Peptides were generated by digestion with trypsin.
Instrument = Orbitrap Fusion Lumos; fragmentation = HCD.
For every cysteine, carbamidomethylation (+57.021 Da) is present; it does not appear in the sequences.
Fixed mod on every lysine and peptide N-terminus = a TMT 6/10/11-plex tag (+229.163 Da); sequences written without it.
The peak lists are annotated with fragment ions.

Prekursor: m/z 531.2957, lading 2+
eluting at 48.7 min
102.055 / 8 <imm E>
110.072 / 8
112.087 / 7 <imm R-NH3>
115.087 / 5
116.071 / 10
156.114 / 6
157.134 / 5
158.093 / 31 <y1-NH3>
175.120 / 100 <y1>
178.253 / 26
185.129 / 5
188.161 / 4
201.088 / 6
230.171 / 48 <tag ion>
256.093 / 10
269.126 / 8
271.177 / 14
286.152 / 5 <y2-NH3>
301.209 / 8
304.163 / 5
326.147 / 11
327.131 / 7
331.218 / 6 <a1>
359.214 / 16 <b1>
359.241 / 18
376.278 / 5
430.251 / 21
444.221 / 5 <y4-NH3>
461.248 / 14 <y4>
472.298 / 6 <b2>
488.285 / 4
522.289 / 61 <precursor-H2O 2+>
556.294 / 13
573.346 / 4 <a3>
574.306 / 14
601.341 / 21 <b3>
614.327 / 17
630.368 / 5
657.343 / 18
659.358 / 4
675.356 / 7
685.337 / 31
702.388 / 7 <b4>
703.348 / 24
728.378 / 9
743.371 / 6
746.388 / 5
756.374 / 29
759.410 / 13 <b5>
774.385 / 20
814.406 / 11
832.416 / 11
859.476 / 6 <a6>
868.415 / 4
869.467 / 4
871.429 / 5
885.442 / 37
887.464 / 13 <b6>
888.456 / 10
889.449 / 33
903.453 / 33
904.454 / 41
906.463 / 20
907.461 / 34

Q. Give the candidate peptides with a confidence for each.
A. ELETGQR
Estimated probability: 95%
Competing matches: none found

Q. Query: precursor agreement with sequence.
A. Calculated m/z 531.2931 implies an error of +5.0 ppm.

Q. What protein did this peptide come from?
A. Uncharacterized protein (Dhaf_4104, B8FTM1), residues 121 to 127.

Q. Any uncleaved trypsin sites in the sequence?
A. None present.